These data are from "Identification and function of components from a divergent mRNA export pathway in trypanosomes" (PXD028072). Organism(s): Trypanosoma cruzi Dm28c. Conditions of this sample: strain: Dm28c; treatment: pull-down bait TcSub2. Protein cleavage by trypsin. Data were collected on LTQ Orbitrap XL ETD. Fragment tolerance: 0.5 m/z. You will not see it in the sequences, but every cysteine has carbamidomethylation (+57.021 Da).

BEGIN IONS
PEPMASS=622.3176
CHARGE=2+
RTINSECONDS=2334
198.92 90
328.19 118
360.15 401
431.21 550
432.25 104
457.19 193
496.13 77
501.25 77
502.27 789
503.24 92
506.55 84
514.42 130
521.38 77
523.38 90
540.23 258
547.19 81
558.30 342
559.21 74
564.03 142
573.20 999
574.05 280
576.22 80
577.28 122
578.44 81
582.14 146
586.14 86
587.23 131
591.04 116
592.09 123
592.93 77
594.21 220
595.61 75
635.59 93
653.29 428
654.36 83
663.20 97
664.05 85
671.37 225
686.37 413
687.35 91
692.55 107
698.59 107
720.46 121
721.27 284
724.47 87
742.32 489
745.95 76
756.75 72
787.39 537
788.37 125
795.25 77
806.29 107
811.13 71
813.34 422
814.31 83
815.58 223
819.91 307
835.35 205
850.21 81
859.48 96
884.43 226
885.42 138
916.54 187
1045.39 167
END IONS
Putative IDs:
1. (+26.02)-TAEETLAAAGQR: 0.90
Mods: an acetaldehyde adduct on the N-terminus
Explained intensity: 65%
Bonds covered: 8 of 11
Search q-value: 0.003
Taxon: Trypanosoma cruzi
Stretches of unproven order: T1-A2, G10-R12
Marked peaks:
mz,ion
328.19,b3
360.15,y3
431.21,y4
432.25,y4 13C
457.19,b4
502.27,y5
503.24,y5 13C
523.38,y10^2+
540.23,b5-H2O
558.30,b5
559.21,b5 13C
573.20,y6
574.05,y6 13C
653.29,b6-H2O
654.36,b6-H2O 13C
671.37,b6
686.37,y7
687.35,y7 13C
742.32,b7
787.39,y8
788.37,y8 13C
795.25,b8-H2O
813.34,b8
814.31,b8 13C
884.43,b9
885.42,b9 13C
916.54,y9
1045.39,y10